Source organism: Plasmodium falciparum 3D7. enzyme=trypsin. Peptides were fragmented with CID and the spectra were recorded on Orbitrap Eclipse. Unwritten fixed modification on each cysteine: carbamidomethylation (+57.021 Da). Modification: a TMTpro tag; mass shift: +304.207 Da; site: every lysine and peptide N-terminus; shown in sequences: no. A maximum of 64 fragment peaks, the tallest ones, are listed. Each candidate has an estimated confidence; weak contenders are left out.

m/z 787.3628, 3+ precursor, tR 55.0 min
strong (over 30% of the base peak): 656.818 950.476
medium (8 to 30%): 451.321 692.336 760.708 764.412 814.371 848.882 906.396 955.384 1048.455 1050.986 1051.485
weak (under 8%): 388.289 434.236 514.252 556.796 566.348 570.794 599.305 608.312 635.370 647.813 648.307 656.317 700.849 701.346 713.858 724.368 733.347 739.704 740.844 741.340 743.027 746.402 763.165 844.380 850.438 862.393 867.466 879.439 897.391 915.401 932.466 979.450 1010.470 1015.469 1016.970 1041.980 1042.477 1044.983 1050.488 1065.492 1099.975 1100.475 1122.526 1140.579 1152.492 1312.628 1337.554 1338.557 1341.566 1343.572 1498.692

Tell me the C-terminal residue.
K, lysine.

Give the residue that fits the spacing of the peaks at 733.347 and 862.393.
The peaks are 129.046 apart, matching glutamate (E) with residue mass 129.043.

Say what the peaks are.
434.24: b4 2+, 451.32: y1, 514.25: b5 2+, 566.35: y2, 570.79: b6 2+, 599.31: b7 2+, 635.37: y3-H3PO4, 647.81: b8-H2O 2+, 648.31: b8-NH3 2+, 656.82: b8 2+, 692.34: b9 2+, 733.35: y3, 740.84: b10-H2O 2+, 741.34: b10-NH3 2+, 764.41: y4-H3PO4, 814.37: b11 2+, 844.38: y4-H2O, 848.88: b12-H3PO4 2+, 850.44: b4-NH3, 862.39: y4, 867.47: b4, 879.44: y5-H3PO4, 906.40: b13-H3PO4 2+, 950.48: y6-H3PO4, 955.38: b13 2+, 1010.47: b5-NH3, 1048.46: y6, 1122.53: y8-H3PO4, 1140.58: b6, 1312.63: b8, 1498.69: b10

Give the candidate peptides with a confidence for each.
NRYECLGDADES(+79.97)DK
Confidence: confident, 99%

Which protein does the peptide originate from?
RNA-binding protein, putative (PF3D7_1110400, Q8IIQ7), residues 1470 to 1483.

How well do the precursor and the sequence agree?
m/z (calc) = 787.3622; error = +0.7 ppm.